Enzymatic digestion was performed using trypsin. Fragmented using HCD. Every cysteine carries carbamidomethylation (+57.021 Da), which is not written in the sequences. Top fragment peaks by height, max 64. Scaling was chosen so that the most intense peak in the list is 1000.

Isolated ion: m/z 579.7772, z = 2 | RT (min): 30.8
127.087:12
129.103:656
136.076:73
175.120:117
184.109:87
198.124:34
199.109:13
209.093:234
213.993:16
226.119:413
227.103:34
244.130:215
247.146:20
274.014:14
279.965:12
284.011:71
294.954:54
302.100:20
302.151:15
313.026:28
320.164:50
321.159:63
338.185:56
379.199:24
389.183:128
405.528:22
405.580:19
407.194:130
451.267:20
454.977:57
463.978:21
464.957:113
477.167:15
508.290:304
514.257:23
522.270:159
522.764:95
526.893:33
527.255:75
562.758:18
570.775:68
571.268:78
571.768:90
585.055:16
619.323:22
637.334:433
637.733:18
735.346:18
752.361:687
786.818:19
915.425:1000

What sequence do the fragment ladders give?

Precursor record: m/z 579.7772 | charge 2+ | neutral mass 1157.540 Da.

y series, C-terminal residue first, counted from water plus a proton (19.018):
y1 175.120: +156.102 = R
y2 338.185: +163.065 = Y
y3 451.267: +113.082 = L/I
y4 508.290: +57.023 = G
y5 637.334: +129.044 = E
y6 752.361: +115.027 = D
y7 915.425: +163.064 = Y
Last y ion to whole peptide (MH+): 243.12 = a gap that fits D + K, or R + S (order open)

b series, read from the N-terminus, beginning at a proton (1.007):
b2 244.130: +243.123 = a gap that fits D + K, or R + S (order open)
b3 407.194: +163.064 = Y

Partial sequence: (243.123 Da)YDEGLYR. Each L may be isoleucine.

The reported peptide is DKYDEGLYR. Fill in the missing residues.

DK weighs 243.122, for the gap of 243.123.
Total: 1157.535 Da calculated, 1157.540 Da from the precursor.

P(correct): 99%
Ions assigned:
  915.425 y7+
  752.361 y6+
  637.334 y5+
  226.119 b2-H2O+
  508.290 y4+
  244.130 b2+
  407.194 b3+
  389.183 b3-H2O+
  175.120 y1+
  571.768 parent-NH3++ isotope
  571.268 parent-NH3++
  136.076 imm Y
  570.775 parent-H2O++
  321.159 y2-NH3+
  338.185 y2+
  227.103 b2-NH3+
  379.199 a3+
  619.323 y5-H2O+
  302.100 int(DEG)
  451.267 y3+